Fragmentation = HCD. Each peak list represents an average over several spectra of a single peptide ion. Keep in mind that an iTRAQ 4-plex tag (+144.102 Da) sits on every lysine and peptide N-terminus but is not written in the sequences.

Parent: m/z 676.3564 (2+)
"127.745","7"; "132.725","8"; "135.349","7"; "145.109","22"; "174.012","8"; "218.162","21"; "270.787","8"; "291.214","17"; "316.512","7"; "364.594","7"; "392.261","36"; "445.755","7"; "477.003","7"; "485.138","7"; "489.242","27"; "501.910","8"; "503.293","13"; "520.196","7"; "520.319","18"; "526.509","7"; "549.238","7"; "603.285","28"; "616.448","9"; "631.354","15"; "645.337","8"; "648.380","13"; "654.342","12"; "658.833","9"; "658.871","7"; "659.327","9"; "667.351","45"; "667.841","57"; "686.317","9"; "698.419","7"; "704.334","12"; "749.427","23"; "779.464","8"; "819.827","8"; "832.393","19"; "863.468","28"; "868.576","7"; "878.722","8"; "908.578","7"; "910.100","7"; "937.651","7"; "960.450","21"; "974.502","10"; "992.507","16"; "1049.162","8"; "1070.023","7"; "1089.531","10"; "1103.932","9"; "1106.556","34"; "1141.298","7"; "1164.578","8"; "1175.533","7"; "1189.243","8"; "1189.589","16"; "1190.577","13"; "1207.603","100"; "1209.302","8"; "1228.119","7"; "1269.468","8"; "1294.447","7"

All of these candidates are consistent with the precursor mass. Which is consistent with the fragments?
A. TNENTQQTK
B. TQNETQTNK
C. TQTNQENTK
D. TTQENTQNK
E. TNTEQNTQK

Answer: A (TNENTQQTK). Matching b and y ions: 13 for A, 2 for B, 4 for C, 2 for D and 5 for E.

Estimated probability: 99%
Annotated peaks:
  145.11 intact tag
  218.16 a1
  291.21 y1
  392.26 y2
  489.24 b3
  503.29 y3-NH3
  520.32 y3
  603.29 b4
  631.35 y4-NH3
  648.38 y4
  667.35 prec-H2O²⁺
  667.84 prec-NH3²⁺
  686.32 b5-H2O
  704.33 b5
  749.43 y5
  832.39 b6
  863.47 y6
  960.45 b7
  974.50 y7-H2O
  992.51 y7
  1089.53 y8-NH3
  1106.56 y8